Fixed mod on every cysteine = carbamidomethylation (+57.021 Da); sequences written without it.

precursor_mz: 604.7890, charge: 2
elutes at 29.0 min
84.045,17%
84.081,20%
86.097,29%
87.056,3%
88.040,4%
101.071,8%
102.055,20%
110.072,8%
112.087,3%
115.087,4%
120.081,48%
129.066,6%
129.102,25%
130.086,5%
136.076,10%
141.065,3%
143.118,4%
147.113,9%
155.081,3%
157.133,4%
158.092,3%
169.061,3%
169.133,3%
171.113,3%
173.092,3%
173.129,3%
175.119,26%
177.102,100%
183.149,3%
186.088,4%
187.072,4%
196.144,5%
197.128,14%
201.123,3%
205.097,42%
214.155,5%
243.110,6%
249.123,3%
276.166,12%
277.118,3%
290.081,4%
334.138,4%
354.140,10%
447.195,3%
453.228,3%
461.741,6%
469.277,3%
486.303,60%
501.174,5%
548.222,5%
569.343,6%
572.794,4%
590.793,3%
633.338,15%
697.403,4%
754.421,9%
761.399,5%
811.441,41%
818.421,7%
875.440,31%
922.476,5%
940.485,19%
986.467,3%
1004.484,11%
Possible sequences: {"GFEGGQM(+15.99)PLTR": "99%"}
Modified residues: oxidation on M7; Theoretical neutral mass: 1207.5656 Da; Matched intensity: 74%; Backbone bonds with an ion: 8 of 10; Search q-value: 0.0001; Observed mass: 1207.563 Da
Peak identities: imm(E-H2O) (84.045) | imm(L/I) (86.097) | imm(Q) (101.071) | imm(E) (102.055) | imm(R-NH3) (112.087) | imm(F) (120.081) | y(1)-NH3 (158.092) | internal EG-H2O (169.061) | y(1) (175.119) | a(2) (177.102) | internal GQ (186.088) | internal EG (187.072) | b(2) (205.097) | internal GGQ (243.110) | internal FE-CO (249.123) | y(2) (276.166) | internal FE (277.118) | b(3) (334.138) | y(4)-NH3 (469.277) | y(4) (486.303) | y(5)-CH4SO (569.343) | parent-CH4SO(2+) (572.794) | y(5) (633.338) | y(6)-CH4SO (697.403) | y(7)-CH4SO (754.421) | y(6) (761.399) | y(8)-CH4SO (811.441) | y(7) (818.421) | y(8) (875.440) | y(9)-CH4SO (940.485) | y(9)-H2O (986.467) | y(9) (1004.484)

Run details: The sample under study is from Moorella thermoacetica ATCC 39073. Sample details: strain: ATCC 39073; material: spores; treatment: sporulation at 55 °C; medium: meat liver agar; extract: total spore protein extract. Protein digestion was performed with trypsin. The peptide ions were fragmented by HCD; the mass spectrometer was Exactive Plus.